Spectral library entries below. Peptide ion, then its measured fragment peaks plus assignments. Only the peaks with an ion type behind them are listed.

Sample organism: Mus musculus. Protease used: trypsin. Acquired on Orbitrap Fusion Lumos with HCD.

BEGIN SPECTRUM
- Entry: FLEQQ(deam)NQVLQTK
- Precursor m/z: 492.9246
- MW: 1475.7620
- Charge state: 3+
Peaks
129.1012: 5 (y1-H2O)
130.0853: 3 (y1-NH3)
147.1117: 5 (y1)
185.1635: 3 (int. VL-CO)
212.1015: 6 (int. QT-H2O)
213.1583: 3 (int. VL)
215.1374: 3 (int. LE-CO)
225.1218: 4 (int. LE-H2O)
230.1120: 5 (int. QT)
230.1483: 9 (y2-H2O)
233.1632: 60 (a2)
240.0963: 21 (int. EQ-H2O)
242.1483: 14 (int. LQ)
243.1072: 4 (int. NQ)
243.1324: 5 (int. LE)
244.0911: 3 (int. Q(deam)N)
245.1535: 2 (y4 2+)
248.1588: 44 (y2)
258.1068: 15 (int. EQ)
261.1580: 32 (b2)
341.2159: 4 (int. QVL)
343.1952: 7 (int. LQT)
349.7112: 6 (y6-H2O 2+)
358.2061: 19 (y3-H2O)
359.1900: 26 (y3-NH3)
369.1380: 6 (int. EQQ(deam)-H2O)
371.1902: 5 (int. LEQ)
372.1486: 5 (int. QQ(deam)N)
376.2166: 20 (y3)
387.1488: 2 (int. EQQ(deam))
390.1998: 15 (b3)
407.2262: 6 (y7-NH3 2+)
471.2893: 6 (y4-H2O)
489.2997: 100 (y4)
500.2435: 3 (b4-H2O)
501.2333: 2 (b4-NH3)
518.2576: 14 (b4)
570.3578: 2 (y5-H2O)
588.3674: 46 (y5)
619.3032: 2 (a5)
647.2985: 12 (b5)
698.4138: 2 (y6-H2O)
699.3985: 14 (y6-NH3)
716.4244: 7 (y6)
743.3309: 2 (b6-H2O)
744.3162: 2 (b6-NH3)
761.3407: 5 (b6)
813.4401: 3 (y7-NH3)
830.4661: 4 (y7)
872.3719: 5 (b7-NH3)
889.3976: 5 (b7)
942.4861: 2 (y8-NH3)
END SPECTRUM
Assignment confidence: 95%